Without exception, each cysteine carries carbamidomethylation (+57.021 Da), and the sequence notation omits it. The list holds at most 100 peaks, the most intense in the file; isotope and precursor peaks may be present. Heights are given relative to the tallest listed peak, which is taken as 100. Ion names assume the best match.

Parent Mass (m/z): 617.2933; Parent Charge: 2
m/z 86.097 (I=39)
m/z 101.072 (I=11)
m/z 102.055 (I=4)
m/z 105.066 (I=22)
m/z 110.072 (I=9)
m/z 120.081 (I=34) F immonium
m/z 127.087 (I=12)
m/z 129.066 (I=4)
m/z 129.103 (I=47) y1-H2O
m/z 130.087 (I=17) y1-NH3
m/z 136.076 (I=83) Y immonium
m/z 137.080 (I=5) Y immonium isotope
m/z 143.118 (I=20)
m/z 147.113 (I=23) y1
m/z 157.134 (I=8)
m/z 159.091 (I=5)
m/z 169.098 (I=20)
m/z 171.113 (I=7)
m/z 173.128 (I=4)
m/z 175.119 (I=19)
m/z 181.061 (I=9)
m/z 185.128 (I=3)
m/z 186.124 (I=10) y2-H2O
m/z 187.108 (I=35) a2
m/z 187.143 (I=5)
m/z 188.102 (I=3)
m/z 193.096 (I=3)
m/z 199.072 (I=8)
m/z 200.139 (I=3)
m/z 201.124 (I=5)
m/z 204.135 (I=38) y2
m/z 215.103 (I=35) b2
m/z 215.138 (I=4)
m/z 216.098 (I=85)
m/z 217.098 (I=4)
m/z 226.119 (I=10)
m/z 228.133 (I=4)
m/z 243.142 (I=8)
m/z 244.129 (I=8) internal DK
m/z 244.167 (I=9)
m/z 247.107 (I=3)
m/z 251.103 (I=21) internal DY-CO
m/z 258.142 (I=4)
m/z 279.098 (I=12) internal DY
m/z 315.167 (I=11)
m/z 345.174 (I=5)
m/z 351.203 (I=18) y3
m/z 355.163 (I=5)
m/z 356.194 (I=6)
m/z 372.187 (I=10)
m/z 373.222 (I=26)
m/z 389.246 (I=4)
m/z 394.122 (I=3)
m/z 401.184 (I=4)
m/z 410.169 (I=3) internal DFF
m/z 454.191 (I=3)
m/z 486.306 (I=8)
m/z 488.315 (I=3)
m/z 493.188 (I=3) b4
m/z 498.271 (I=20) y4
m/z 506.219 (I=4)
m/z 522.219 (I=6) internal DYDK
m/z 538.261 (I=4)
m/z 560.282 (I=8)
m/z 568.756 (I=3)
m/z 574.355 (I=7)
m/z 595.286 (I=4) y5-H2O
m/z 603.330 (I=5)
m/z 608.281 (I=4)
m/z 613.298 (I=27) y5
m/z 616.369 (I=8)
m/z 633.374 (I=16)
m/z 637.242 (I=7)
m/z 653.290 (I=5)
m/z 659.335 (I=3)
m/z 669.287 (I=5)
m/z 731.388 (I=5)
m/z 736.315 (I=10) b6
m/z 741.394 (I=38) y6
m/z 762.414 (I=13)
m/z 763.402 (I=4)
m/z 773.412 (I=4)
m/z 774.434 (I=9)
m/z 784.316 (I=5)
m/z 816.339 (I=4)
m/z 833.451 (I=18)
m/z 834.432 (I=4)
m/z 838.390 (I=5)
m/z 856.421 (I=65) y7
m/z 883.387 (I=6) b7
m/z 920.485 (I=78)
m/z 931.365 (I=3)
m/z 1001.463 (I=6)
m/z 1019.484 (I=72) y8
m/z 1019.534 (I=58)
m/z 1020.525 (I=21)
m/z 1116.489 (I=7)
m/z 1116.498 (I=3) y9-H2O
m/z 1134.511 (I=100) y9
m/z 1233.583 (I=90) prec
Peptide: VDYDKDFFGK (near certain)
Modified residues: none
Formula: C58H80N12O18
Monoisotopic mass: 1232.5714 Da
Mass error: +0.6 ppm
Explained intensity: 52%
Bond coverage: 9 of 9
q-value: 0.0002
Protein's organism: Enterobacter cloacae
Residues the ladder does not order: none

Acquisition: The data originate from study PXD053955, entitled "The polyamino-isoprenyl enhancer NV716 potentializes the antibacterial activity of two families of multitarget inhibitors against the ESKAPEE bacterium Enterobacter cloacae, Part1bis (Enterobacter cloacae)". Sample source (organism): Enterobacter cloacae. Recorded for this sample: strain: ATCC 23355; material: cell lysate; extract: streptavidin enrichment of click-labelled proteins. Digestion enzyme: trypsin. Mass spectrometer used: Q Exactive Plus. Fragment m/z values are singly charged equivalents where a charge could be assigned, and as recorded otherwise.